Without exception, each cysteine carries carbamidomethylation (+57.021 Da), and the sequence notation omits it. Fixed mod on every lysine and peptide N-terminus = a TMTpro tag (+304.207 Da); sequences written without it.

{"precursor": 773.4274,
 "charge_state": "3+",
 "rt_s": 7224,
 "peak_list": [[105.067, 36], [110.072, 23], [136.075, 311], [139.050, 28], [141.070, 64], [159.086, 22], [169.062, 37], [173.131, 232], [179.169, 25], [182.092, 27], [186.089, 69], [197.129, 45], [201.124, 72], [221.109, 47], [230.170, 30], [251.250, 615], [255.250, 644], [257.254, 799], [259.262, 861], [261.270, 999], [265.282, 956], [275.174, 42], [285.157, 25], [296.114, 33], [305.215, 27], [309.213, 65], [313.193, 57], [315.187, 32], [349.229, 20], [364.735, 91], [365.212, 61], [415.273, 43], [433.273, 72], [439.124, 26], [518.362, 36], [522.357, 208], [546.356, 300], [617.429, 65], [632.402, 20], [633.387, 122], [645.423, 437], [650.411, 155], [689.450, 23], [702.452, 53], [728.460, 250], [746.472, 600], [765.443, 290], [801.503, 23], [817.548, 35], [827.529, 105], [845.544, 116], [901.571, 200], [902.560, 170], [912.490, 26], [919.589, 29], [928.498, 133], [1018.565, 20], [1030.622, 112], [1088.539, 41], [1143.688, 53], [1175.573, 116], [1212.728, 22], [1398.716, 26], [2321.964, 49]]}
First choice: GALVTVGQLSCYDQAK
Conf.: high, 99%
Modified residues: only the fixed ones | Elemental formula: C89[13C]14H170N22[15N]4O31S | Calculated monoisotopic mass: 2317.2597 Da | Precursor error: +0.3 ppm | Matched intensity: 37% | Residues the ladder does not order: G1-A2, A15-K16
Identified fragments: 522.357 -> y2, 650.411 -> y3, 765.443 -> y4, 928.498 -> y5, 1088.539 -> y6, 1175.573 -> y7, 433.273 -> b2, 546.356 -> b3, 645.423 -> b4, 746.472 -> b5, 845.544 -> b6, 902.560 -> b7, 1030.622 -> b8, 1143.688 -> b9, 632.402 -> y3-18, 633.387 -> y3-17, 1398.716 -> y9-18, 728.460 -> b5-18, 827.529 -> b6-18, 1212.728 -> b10-18, 518.362 -> a3, 617.429 -> a4, 817.548 -> a6, 285.157 -> int. VGQ, 136.075 -> immonium Y, 305.215 -> intact tag

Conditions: The sample was taken from Cricetulus griseus. Sample details: run type: fraction series; strain: CHO-K1 GS; material: cells; extract: tryptic peptides, high pH reversed-phase fraction; fraction: fraction 3. The sample was digested using trypsin. Tandem mass spectra were obtained on timsTOF Pro.